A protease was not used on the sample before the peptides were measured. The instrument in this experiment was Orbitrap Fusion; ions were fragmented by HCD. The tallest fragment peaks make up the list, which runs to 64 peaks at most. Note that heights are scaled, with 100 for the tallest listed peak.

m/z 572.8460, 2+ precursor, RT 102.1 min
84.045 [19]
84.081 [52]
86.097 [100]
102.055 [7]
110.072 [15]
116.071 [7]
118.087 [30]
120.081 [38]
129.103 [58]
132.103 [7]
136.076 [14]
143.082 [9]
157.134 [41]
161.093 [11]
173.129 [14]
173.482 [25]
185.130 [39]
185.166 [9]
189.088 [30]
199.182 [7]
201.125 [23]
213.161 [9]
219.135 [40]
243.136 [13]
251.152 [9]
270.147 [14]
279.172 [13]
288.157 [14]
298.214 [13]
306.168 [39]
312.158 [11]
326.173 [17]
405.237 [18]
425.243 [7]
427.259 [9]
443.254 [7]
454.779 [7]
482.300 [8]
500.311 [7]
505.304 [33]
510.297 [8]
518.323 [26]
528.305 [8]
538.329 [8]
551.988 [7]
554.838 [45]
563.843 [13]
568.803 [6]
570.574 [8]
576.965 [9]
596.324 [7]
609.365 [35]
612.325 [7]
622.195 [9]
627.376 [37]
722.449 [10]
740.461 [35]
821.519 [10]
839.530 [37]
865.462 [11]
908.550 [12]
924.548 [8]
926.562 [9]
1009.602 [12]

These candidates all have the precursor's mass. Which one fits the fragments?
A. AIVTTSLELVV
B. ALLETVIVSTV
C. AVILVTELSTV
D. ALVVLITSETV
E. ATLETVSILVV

Select B (ALLETVIVSTV). Matched b and y ion counts: 2 for A, 13 for B, 5 for C, 4 for D and 1 for E.

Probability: 0.99
Fragment matches: y1 = 118.087 | y2 = 219.135 | y3 = 306.168 | y4 = 405.237 | y5 = 518.323 | b2 = 185.130 | b3 = 298.214 | b4 = 427.259 | b5 = 528.305 | b6 = 627.376 | b7 = 740.461 | b8 = 839.530 | b9 = 926.562 | y2-H2O = 201.125 | y3-H2O = 288.157 | y5-H2O = 500.311 | b5-H2O = 510.297 | b6-H2O = 609.365 | b7-H2O = 722.449 | b8-H2O = 821.519 | b9-H2O = 908.550 | b10-H2O = 1009.602 | a2 = 157.134 | prec-H2O^2 = 563.843 | internal-ST-CO = 161.093 | internal-VI-CO = 185.166 | internal-ST = 189.088 | internal-VI = 213.161 | internal-LE = 243.136 | internal-LETV = 443.254 | imm E-H2O = 84.045 | imm L/I = 86.097 | imm E = 102.055